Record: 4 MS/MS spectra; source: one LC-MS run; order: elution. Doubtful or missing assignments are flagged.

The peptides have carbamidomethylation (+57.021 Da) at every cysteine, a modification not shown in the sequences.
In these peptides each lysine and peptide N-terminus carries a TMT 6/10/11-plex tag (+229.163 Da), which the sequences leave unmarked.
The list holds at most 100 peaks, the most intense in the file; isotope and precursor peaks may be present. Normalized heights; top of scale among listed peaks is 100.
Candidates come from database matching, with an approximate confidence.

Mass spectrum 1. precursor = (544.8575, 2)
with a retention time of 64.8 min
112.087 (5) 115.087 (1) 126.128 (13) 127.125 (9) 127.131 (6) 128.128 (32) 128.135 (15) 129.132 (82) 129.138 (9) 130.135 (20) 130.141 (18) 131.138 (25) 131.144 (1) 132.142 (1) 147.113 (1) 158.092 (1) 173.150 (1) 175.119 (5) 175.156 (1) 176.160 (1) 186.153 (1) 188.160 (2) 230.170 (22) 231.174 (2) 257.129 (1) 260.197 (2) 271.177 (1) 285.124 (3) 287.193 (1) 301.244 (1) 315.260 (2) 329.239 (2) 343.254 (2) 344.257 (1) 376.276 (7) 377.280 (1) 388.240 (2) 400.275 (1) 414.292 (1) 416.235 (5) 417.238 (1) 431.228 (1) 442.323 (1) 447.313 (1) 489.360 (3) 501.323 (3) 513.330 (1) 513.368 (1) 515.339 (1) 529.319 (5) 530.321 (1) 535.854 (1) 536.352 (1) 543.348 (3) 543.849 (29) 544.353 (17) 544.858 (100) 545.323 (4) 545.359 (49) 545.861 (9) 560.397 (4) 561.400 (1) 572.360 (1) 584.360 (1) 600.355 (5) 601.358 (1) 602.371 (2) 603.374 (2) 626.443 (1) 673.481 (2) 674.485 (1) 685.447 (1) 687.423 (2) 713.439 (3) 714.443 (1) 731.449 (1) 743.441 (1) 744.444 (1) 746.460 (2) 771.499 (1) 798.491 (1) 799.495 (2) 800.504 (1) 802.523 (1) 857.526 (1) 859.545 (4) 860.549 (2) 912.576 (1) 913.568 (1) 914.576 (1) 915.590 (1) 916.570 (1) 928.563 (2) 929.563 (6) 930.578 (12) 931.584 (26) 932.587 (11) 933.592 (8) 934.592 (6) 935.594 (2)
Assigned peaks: nothing assigned
Suggested sequence: not identified

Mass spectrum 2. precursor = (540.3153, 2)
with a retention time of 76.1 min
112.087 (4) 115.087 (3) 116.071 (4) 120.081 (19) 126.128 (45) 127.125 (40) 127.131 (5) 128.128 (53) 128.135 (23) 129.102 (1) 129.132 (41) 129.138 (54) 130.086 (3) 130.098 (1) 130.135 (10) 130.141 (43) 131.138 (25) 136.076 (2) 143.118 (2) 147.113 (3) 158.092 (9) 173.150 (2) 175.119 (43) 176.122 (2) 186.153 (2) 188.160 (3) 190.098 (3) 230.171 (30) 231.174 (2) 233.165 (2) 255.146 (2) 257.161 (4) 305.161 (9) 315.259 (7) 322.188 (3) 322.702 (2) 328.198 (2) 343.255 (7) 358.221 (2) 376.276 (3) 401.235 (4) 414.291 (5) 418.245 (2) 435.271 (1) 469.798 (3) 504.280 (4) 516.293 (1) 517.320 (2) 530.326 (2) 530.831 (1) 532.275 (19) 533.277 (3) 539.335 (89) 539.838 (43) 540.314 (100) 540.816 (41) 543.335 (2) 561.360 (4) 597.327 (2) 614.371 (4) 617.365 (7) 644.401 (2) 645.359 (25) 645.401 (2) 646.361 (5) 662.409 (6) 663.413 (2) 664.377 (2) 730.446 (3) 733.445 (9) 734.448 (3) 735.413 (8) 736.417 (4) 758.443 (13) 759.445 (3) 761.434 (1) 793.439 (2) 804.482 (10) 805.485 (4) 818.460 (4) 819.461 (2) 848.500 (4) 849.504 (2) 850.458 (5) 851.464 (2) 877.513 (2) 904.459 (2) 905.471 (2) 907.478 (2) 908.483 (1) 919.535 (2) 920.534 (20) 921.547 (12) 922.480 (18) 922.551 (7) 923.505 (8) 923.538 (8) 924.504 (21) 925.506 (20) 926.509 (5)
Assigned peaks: 175.119 [y1], 322.188 [y2], 435.271 [y3], 793.439 [y7], 401.235 [b3], 532.275 [b4], 645.359 [b5], 758.443 [b6], 158.092 [y1-NH3], 305.161 [y2-NH3], 418.245 [y3-NH3], 504.280 [a4], 617.365 [a5], 730.446 [a6], 540.314 [parent^2], 358.221 [internal MLL], 112.087 [imm R-NH3], 120.081 [imm F], 230.171 [tag ion], 126.128 [reporter], 127.125 [reporter], 127.131 [reporter], 128.128 [reporter], 128.135 [reporter], 129.132 [reporter], 129.138 [reporter], 130.135 [reporter], 130.141 [reporter], 131.138 [reporter], 176.122 [y1+i], 231.174 [tag ion+i], 533.277 [b4+i], 540.816 [parent^2+i], 646.361 [b5+i], 759.445 [b6+i]
Suggested sequence: GGGMLLFR (0.90)
Chemical formula: C46[13C]4H83N12[15N]O11S

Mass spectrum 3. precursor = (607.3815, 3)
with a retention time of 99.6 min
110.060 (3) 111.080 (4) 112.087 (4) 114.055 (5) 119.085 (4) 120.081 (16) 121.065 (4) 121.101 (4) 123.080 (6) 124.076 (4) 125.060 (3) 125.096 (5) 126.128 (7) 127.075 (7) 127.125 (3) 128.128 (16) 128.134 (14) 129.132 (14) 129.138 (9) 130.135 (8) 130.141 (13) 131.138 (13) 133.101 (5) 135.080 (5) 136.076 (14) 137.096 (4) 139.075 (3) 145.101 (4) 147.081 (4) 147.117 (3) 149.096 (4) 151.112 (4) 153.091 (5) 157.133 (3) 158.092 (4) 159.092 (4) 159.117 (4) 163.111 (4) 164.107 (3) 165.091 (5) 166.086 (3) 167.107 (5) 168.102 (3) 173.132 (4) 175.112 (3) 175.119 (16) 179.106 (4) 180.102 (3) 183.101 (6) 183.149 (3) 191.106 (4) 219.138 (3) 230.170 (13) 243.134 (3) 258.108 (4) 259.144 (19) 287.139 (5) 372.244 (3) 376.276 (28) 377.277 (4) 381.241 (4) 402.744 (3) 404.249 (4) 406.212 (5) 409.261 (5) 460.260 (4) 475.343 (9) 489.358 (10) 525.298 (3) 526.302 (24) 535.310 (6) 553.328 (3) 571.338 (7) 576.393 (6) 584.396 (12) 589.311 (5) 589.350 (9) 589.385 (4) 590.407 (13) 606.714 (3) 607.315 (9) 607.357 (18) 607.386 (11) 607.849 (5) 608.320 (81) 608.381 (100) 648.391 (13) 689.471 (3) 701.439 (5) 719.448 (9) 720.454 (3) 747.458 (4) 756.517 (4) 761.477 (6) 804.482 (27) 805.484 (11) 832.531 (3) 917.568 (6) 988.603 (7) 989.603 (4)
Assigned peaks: 376.276 [y1], 489.358 [y2], 590.407 [y3], 719.448 [y4], 832.531 [y5], 584.396 [b4], 747.458 [b5], 804.482 [b6], 917.568 [b7], 988.603 [b8], 701.439 [y4-H2O], 607.386 [parent^3], 136.076 [imm Y], 230.170 [tag ion], 126.128 [reporter], 127.125 [reporter], 128.128 [reporter], 128.134 [reporter], 129.132 [reporter], 129.138 [reporter], 130.135 [reporter], 130.141 [reporter], 131.138 [reporter], 377.277 [y1+i], 720.454 [y4+i], 805.484 [b6+i], 989.603 [b8+i]
Suggested sequence: LGALYGLALETLK (0.98)
Chemical formula: C80[13C]8H148N16[15N]2O22

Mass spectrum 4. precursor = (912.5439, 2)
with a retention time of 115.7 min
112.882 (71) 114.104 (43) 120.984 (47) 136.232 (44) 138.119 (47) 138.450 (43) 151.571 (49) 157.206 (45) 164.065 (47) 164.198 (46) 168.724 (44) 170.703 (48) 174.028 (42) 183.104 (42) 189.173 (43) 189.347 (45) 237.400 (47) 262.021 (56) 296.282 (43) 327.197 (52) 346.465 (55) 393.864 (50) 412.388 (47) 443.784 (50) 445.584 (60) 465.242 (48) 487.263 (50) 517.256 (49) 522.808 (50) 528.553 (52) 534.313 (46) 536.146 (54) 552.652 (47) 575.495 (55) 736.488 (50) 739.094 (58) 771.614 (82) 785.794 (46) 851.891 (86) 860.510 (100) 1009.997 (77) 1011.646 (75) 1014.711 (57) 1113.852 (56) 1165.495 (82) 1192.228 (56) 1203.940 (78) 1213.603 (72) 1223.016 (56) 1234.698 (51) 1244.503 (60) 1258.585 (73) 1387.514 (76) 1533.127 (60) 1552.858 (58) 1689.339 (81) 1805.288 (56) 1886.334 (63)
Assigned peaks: nothing assigned
Suggested sequence: no reliable match

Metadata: Sample: Synechococcus elongatus PCC 7942 = FACHB-805. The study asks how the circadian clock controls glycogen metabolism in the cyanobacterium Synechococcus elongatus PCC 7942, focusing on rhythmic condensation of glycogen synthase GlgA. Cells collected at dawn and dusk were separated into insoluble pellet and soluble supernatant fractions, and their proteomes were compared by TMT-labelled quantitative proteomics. Conditions of this sample: strain: PCC 7942; time: dusk; extract: soluble supernatant fraction. For digestion, trypsin was used. The measurements used Orbitrap Fusion Lumos as the mass spectrometer and HCD for fragmentation.